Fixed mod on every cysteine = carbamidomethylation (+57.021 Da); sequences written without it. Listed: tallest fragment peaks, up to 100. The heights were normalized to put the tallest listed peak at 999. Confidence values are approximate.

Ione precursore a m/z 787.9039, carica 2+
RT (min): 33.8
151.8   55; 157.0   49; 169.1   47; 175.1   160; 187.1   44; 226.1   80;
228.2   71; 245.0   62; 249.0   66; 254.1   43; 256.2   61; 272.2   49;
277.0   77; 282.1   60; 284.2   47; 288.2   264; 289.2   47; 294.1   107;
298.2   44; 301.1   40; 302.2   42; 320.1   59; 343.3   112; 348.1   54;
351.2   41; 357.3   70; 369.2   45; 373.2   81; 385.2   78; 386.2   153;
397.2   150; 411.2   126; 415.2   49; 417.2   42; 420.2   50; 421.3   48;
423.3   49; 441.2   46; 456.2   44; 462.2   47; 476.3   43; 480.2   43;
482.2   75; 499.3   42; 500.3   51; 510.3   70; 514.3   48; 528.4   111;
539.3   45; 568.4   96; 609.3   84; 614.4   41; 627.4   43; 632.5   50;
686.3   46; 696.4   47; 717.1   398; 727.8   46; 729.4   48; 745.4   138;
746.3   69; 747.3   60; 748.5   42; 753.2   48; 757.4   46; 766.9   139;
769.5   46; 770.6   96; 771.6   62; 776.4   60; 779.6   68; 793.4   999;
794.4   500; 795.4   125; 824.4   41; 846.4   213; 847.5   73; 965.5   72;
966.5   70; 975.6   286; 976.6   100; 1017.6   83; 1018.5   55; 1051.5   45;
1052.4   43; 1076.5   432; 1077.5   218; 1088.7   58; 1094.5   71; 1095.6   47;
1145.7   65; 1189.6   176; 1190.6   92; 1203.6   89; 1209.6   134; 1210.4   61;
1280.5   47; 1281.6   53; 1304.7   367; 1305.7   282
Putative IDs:
- [Carbamyl]-VKDLTETEVNDLR [highly likely, 90%]
Modifications: carbamylation on the N-terminus; Theoretical neutral mass: 1573.7948 Da; Matched intensity: 37%; Cleavages seen: 9 of 12; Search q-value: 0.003; Observed mass: 1573.793 Da; Order not shown by the fragments: E8-D11
Fragment annotation: 1076.5 = y9; 717.1 = y12^2; 1304.7 = y11; 975.6 = y8; 1305.7 = y11 M+1; 288.2 = y2; 1077.5 = y9 M+1; 846.4 = y7; 1189.6 = y10; 175.1 = y1; 386.2 = b3; 745.4 = y6; 976.6 = y8 M+1; 1190.6 = y10 M+1; 373.2 = y6^2; 482.2 = b4-NH3; 847.5 = y7 M+1; 746.3 = y6 M+1; 500.3 = y4-NH3; 729.4 = b6; 369.2 = b3-NH3; 254.1 = b2-NH3

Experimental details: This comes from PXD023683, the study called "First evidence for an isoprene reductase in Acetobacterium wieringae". Sample conditions: organism: enrichment culture (Acetobacterium wieringae and Comamonas sp.); material: cells; medium: H2/bicarbonate minimal medium; treatment: isoprene; time: 10 days. The digest was prepared with trypsin. Mass spectrometer Orbitrap Fusion Lumos, fragmentation HCD. Fragment m/z values are accurate only to about 0.5.